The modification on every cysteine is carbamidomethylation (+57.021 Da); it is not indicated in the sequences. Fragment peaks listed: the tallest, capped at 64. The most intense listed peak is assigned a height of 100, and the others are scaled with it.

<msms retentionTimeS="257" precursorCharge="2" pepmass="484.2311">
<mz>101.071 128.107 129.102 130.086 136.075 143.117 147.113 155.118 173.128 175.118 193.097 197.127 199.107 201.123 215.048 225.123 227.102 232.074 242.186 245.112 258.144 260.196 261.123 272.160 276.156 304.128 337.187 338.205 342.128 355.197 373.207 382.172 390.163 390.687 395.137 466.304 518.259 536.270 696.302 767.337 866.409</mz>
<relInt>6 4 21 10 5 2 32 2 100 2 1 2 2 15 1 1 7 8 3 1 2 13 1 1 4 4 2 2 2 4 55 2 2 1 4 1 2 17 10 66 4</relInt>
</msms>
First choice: TVACYPEK, probability 0.99
Modified residues: only the fixed ones | Calculated monoisotopic mass: 966.4481 Da | Mass error: -0.4 ppm | Explained intensity: 88% | Cleavages seen: 7 of 7 | Order taken from the database: none
Peaks accounted for:
129.102 → y1-H2O
130.086 → y1-NH3
136.075 → imm Y
147.113 → y1
173.128 → a2
199.107 → int(PE-CO)
201.123 → b2
227.102 → int(PE)
232.074 → int(AC)
258.144 → y2-H2O
261.123 → int(YP)
272.160 → b3
276.156 → y2
355.197 → y3-H2O
373.207 → y3
390.163 → int(YPE)
395.137 → int(ACY)
518.259 → y4-H2O
536.270 → y4
696.302 → y5
767.337 → y6
866.409 → y7

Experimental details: Digestion of the proteins employed trypsin. Instrument of acquisition: Orbitrap Fusion Lumos.